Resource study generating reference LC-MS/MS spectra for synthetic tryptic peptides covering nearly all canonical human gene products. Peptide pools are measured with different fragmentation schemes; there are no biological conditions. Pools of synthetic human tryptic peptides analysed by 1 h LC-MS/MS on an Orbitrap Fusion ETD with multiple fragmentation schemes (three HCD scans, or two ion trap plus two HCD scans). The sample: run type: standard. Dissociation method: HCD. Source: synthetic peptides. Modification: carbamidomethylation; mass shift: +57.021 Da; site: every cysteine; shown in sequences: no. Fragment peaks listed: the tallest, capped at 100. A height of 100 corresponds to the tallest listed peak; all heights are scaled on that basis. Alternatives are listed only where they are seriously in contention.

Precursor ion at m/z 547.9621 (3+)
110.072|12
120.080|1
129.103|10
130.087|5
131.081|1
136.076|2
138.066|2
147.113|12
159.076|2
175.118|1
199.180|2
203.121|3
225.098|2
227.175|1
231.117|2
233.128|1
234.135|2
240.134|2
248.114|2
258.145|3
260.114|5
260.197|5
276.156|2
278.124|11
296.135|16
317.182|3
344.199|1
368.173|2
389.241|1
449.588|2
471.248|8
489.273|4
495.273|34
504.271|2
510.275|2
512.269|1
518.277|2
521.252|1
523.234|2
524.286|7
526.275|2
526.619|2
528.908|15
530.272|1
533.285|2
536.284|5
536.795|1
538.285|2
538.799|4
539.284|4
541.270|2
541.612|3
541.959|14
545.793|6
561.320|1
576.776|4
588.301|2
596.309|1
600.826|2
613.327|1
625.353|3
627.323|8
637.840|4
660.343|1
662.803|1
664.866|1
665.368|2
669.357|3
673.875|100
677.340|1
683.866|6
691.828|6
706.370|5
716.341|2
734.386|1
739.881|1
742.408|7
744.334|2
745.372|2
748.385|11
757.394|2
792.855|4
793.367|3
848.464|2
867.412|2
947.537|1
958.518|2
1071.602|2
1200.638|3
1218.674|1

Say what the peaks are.
| m/z | ion |
|---|---|
| 147.113 | y1 |
| 276.156 | y2 |
| 389.241 | y3 |
| 561.320 | y9²⁺ |
| 625.353 | y10²⁺ |
| 673.875 | y11²⁺ |
| 449.588 | y11³⁺ |
| 742.408 | y12²⁺ |
| 495.273 | y12³⁺ |
| 524.286 | y13³⁺ |
| 159.076 | b2 |
| 296.135 | b3 |
| 521.252 | b5 |
| 510.275 | b9²⁺ |
| 545.793 | b10²⁺ |
| 627.323 | b11²⁺ |
| 683.866 | b12²⁺ |
| 748.385 | b13²⁺ |
| 129.103 | y1-H2O |
| 130.087 | y1-NH3 |
| 258.145 | y2-H2O |
| 664.866 | y11-H2O²⁺ |
| 665.368 | y11-NH3²⁺ |
| 278.124 | b3-H2O |
| 536.795 | b10-H2O²⁺ |
| 739.881 | b13-NH3²⁺ |
| 131.081 | a2 |
| 541.959 | precursor-H2O³⁺ |
| 225.098 | int(SH) |
| 110.072 | Imm-H |
| 136.076 | Imm-Y |

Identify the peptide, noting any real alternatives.
ASHPQTRIQAYLEK, 99%